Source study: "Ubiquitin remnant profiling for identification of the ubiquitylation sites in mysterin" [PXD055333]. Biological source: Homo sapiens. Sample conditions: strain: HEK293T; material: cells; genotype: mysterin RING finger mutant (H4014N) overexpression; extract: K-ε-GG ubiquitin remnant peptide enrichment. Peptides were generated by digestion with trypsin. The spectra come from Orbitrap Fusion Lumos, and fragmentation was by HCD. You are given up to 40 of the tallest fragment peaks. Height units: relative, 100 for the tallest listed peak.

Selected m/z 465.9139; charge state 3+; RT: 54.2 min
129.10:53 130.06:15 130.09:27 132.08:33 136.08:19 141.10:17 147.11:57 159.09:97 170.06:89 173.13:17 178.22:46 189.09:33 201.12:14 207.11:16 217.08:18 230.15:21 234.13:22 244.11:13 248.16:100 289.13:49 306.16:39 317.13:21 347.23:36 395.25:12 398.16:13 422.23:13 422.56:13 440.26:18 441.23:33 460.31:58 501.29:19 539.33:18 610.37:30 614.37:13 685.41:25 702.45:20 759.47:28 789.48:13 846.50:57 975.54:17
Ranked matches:
1. WFSESGK[+114.0429]LVTK | 99%
Molecular formula: C64H98N16O19 | Precursor error: +0.3 ppm | Protein match: Pachytene checkpoint protein 2 homolog (TRIP13, Q15645)
Peak identities:
ion	m/z
y1	147.11
y2	248.16
y3	347.23
y4	460.31
y5	702.45
y6	759.47
y7	846.50
y8	975.54
y1-H2O	129.10
y1-NH3	130.09
y2-H2O	230.15
a2	306.16
int. VT-CO	173.13
int. SE-CO	189.09
int. VT	201.12
int. SE	217.08
imm. W	159.09
Another precursor seems to contribute: KVLC[+57.0215]LAVAVGHVK (3+, m/z 465.28): y4 440.26, b4 501.29, y5 539.33, y6 610.37, b5 614.37, b6 685.41